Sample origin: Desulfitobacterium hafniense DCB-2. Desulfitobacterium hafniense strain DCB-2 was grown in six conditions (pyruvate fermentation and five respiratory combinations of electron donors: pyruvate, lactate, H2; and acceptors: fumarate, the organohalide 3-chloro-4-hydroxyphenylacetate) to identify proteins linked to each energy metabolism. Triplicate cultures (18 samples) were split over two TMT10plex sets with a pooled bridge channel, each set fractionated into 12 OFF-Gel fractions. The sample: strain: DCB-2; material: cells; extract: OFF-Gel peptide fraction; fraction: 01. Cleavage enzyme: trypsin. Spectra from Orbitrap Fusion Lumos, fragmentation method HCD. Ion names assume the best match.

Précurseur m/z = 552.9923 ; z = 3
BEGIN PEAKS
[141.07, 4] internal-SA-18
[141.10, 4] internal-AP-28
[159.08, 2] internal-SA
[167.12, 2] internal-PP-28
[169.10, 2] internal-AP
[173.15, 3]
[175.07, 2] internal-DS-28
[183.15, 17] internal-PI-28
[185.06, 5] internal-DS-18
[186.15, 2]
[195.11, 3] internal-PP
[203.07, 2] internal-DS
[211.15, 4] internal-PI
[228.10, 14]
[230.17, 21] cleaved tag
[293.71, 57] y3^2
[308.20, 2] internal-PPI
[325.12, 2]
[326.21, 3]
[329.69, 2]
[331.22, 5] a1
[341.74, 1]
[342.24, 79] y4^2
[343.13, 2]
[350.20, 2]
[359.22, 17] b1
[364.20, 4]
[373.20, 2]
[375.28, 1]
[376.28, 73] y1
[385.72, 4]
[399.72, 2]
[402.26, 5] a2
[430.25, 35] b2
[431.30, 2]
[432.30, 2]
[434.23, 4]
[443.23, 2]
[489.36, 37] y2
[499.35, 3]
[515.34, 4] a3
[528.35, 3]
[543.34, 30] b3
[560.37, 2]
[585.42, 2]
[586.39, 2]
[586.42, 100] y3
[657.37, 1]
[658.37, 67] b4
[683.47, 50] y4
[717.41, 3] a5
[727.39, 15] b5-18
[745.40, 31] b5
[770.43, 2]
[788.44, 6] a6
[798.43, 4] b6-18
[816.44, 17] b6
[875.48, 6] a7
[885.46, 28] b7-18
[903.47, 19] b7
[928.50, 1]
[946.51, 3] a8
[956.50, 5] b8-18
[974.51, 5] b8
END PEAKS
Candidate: (+229.16)-EALDSASAPPIK(+229.16) (0.99)
Modified residues: a TMT 6/10/11-plex tag on the N-terminus and a TMT 6/10/11-plex tag on K12
Explained intensity: 92%
Bond coverage: 11 of 11
Protein: CO dehydrogenase/acetyl-CoA synthase delta subunit, TIM barrel (Dhaf_2796, B8FXA1)
Location: 51-62
Organism: Desulfitobacterium hafniense
Stretches of unproven order: none